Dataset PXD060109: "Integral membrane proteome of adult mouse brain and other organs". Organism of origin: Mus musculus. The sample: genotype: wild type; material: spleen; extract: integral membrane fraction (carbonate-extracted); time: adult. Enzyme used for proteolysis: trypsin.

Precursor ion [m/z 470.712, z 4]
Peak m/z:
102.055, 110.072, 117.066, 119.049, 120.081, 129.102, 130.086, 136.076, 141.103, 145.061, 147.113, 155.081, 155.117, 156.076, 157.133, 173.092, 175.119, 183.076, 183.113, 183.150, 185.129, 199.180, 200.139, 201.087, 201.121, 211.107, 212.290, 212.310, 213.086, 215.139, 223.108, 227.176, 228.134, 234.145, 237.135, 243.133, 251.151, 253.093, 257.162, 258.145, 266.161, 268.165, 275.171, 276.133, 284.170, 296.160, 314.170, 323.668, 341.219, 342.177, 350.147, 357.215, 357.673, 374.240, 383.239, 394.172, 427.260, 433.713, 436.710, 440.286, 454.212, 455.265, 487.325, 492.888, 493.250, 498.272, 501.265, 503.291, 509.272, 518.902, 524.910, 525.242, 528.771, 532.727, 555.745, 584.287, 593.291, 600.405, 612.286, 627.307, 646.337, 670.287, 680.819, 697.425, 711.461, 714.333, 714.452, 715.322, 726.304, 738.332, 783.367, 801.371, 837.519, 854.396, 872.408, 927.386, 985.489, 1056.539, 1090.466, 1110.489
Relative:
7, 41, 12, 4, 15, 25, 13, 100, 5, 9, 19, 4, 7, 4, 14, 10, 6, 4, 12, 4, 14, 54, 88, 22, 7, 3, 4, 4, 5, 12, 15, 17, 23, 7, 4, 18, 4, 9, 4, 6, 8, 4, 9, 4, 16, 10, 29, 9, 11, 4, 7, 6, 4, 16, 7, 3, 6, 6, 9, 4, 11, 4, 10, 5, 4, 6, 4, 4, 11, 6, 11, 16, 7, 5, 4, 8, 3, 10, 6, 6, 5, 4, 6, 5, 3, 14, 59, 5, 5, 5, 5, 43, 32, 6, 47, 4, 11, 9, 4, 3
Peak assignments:
- 136.076: immonium Y
- 110.072: immonium H
- 129.102: y(1)-H2O+
- 147.113: y(1)+
- 525.242: y(13)+++ M+1
- 120.081: immonium F
- 130.086: y(1)-NH3+
- 117.066: a(2)+
- 509.272: y(4)+
- 454.212: y(11)+++
- 524.910: y(13)+++
- 173.092: y(3)-NH3++
- 145.061: b(2)+
- 323.668: y(5)++
- 234.145: y(2)+
- 350.147: internal PDH
- 102.055: immonium E
- 433.713: y(7)++
- 612.286: y(10)++
- 680.819: y(11)++
- 738.332: y(12)++
- 646.337: y(5)+
- 555.745: y(9)++
- 1110.489: y(9)+
Putative IDs:
  GSYPDHLEDGYHFQSK - secure
Modified residues: none
Theoretical neutral mass: 1878.8173 Da
Cleavages seen: 11 of 15
Organism: Mus musculus